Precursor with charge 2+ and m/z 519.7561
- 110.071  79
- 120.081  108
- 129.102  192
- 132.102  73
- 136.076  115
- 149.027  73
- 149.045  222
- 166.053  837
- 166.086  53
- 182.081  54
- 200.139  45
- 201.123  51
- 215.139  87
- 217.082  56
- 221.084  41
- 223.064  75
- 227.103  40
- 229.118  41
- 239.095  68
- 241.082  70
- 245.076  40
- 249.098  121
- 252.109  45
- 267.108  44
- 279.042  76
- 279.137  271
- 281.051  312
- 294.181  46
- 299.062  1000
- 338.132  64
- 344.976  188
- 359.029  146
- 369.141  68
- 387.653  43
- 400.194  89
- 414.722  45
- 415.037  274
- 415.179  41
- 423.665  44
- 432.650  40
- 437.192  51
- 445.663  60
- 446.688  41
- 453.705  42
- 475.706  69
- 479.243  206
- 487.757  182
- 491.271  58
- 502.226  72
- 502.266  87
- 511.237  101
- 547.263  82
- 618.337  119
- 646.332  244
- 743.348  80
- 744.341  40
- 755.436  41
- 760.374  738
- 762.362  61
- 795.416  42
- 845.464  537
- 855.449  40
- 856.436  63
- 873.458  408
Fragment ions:
ion	m/z
y1	166.053
y2	279.137
y6	795.416
b3	400.194
b4	547.263
b5	646.332
b6	760.374
b7	873.458
y2-CH4SO	215.139
b6-NH3	743.348
b7-H2O	855.449
b7-NH3	856.436
a5	618.337
a7	845.464
prec-CH4SO 2+	487.757
prec-NH3 2+	511.237
imm(F)	120.081
Match: NERFVNLM(+15.99)
Match confidence: very high
Formula: C44H71N13O14S
Mass error: +1.2 ppm
Matched intensity: 46%
Backbone bonds with an ion: 6 of 7
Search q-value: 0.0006
From protein: Cullin-4A (CUL4A, Q13619)
Protein positions: 383-390
Protein's organism: Homo sapiens

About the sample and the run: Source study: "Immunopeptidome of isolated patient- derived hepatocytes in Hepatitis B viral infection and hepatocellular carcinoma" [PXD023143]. The specimen is from Homo sapiens. The sample: extract: HLA-I bound peptides (immunoprecipitation). Protease treatment was omitted before the peptides were measured. Acquired on Orbitrap Fusion Lumos with HCD.